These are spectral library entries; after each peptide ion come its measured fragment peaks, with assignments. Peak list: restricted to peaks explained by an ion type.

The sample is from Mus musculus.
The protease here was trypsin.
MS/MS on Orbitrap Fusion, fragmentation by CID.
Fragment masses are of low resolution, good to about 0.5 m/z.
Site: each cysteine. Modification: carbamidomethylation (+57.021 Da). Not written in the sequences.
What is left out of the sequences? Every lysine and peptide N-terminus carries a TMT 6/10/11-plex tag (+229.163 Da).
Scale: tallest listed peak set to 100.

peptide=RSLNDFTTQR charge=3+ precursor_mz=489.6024
175.2 4 y1
404.4 5 y3
408.3 100 b5++
456.4 3 b2-NH3
483.7 25 prec-H2O+++
505.4 12 y4
506.4 2 y4 isotope
647.0 12 b9++
652.6 43 y5
767.5 3 y6
Certainty: very strong, 99%

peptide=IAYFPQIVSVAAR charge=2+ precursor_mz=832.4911
315.5 12 a1
343.4 19 b1
414.5 24 b2
549.4 10 a3
577.5 58 b3
602.5 6 y6
696.6 16 a4
715.6 7 y7
724.6 55 b4
823.7 14 prec-H2O++
940.7 100 y9
941.7 14 y9 isotope
949.8 16 b6
1062.8 9 b7
1087.8 60 y10
1133.8 27 a8
1161.8 12 b8
1248.9 6 b9
1250.8 42 y11
1321.9 83 y12
1322.9 8 y12 isotope
1490.0 7 b12
Certainty: very strong, 99%

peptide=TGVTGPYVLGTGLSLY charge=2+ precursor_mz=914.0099
382.4 5 y3
487.4 19 b3
588.5 15 b4
653.4 6 y6
692.6 14 y7-H2O
710.5 41 y7
714.6 16 a6
805.7 38 y8-H2O
823.6 51 y8
1004.7 70 b8
1117.7 100 b9
1118.6 11 b9 isotope
1174.7 15 b10
1239.8 11 y12
1275.8 27 b11
1332.9 6 b12
1340.8 14 y13
1446.0 28 b13
1533.0 6 b14
Certainty: very strong, 99%